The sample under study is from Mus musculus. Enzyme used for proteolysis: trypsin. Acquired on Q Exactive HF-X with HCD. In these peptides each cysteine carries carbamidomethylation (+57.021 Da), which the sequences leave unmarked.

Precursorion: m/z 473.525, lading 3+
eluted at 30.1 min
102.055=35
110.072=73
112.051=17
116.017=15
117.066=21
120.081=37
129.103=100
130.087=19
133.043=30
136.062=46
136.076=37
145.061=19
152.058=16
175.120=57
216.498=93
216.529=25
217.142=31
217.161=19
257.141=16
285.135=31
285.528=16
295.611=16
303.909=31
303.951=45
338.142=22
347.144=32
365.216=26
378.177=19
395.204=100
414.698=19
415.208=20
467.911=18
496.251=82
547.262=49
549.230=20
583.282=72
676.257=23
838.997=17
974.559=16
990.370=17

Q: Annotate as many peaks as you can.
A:
y(1)+: 175.120
y(3)+: 395.204
y(4)+: 496.251
y(5)+: 583.282
y(8)+: 990.370
b(2)+: 145.061
b(6)+: 676.257
y(3)-NH3+: 378.177
a(2)+: 117.066
imm H: 110.072
imm F: 120.081
imm C(cam): 133.043
imm Y: 136.076

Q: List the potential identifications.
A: GSFHCSCSTGYR, probability 0.99